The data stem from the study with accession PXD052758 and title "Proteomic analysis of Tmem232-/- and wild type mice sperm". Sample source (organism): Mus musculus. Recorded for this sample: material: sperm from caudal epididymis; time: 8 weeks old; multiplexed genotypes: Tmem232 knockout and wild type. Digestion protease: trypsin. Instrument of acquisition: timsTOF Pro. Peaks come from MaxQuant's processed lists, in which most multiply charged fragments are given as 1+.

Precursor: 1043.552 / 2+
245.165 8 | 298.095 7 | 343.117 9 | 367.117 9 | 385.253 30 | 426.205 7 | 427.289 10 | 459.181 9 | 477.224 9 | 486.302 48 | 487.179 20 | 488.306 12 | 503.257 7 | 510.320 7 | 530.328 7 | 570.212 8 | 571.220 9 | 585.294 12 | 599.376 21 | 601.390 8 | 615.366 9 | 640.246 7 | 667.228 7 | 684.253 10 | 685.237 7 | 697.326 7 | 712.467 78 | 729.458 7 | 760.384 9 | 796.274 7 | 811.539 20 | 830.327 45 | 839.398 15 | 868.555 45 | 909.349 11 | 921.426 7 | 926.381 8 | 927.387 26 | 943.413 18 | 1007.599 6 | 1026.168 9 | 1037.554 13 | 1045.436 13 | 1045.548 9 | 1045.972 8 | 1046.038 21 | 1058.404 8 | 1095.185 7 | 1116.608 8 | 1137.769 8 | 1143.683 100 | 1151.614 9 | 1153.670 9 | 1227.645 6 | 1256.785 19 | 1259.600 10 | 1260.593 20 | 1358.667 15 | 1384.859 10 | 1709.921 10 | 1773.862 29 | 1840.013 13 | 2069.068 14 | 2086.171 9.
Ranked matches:
#1 DNQETNQLFQGVLLTLPR (confidence 99%)
PTMs: none
Chemical formula: C91H148N26O30
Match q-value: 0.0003
Taxon: Mus musculus
Observed mass: 2085.089 Da
Order taken from the database: D1-E4, T5-Q7, F9-Q10, L16-R18
Peak assignments: y3+ = 385.25, internal VLLT = 427.29, a4+ = 459.18, y4+ = 486.30, b4+ = 487.18, internal NQLF = 503.26, b5-H2O+ = 570.21, y5+ = 599.38, b6-H2O+ = 684.25, b6-NH3+ = 685.24, y6+ = 712.47, y7+ = 811.54, b7+ = 830.33, y8+ = 868.56, b8-NH3+ = 926.38, b8+ = 943.41, y10+ = 1143.68, y11+ = 1256.79, y16-NH3+ = 1840.01